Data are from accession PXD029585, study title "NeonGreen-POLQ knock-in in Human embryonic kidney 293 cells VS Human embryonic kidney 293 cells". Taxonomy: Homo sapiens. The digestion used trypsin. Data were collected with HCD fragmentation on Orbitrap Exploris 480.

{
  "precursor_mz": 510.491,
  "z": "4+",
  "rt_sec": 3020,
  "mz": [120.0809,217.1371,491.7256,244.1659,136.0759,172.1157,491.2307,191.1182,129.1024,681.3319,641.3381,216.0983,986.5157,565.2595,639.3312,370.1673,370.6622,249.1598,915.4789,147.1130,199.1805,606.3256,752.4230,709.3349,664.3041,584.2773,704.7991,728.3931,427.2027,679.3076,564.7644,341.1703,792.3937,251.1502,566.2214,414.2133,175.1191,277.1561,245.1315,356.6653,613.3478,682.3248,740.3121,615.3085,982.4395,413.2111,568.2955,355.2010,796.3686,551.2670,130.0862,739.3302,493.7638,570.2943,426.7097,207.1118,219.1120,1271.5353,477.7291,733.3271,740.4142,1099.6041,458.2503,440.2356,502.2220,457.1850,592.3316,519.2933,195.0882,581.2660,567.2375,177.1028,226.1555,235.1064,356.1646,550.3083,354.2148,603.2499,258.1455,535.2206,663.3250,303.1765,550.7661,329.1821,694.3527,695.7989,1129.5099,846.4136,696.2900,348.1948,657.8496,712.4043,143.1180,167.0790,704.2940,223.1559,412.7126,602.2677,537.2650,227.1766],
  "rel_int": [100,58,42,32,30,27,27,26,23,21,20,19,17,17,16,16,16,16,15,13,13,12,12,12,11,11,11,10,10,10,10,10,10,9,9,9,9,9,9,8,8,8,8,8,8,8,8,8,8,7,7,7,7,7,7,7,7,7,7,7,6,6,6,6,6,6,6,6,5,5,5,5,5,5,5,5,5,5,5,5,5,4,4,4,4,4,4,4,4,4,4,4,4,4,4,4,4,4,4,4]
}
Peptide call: QPGHAEHLEFPSCSFQPK
Probability correct: 0.90
PTMs: none | Formula: C91H131N25O27S | Calculated mass: 2037.9367 Da | Share of listed intensity explained: 35% | Bonds covered: 6 of 17 | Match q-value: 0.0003 | From protein: Homeobox protein Hox-B9 (HOXB9, P17482) | Position in protein: 38-55 | Measured neutral mass: 2037.935 Da
Labelled peaks:
120.0809  imm. F
129.1024  y(1)-H2O+
130.0862  y(1)-NH3+
147.1130  y(1)+
226.1555  y(2)-H2O+
244.1659  y(2)+
354.2148  y(3)-H2O+
355.2010  y(3)-NH3+
370.1673  b(7)-H2O++
370.6622  b(7)-NH3++
426.7097  b(8)-H2O++
427.2027  b(8)-NH3++
491.7256  b(9)-NH3++
519.2933  y(4)+
564.7644  b(10)-H2O++
565.2595  b(10)-NH3++
602.2677  b(6)-H2O+
603.2499  b(6)-NH3+
606.3256  y(5)+
709.3349  y(6)+
739.3302  b(7)-H2O+
740.3121  b(7)-NH3+
796.3686  y(7)+
982.4395  b(9)-NH3+
1129.5099  b(10)-NH3+
Probable co-eluting peptide: ARDINAVLIDM(ox)ER (3+), giving y(1)+ 175.1191, y(4)+ 566.2214, b(6)+ 641.3381, y(5)+ 679.3076, y(6)+ 792.3937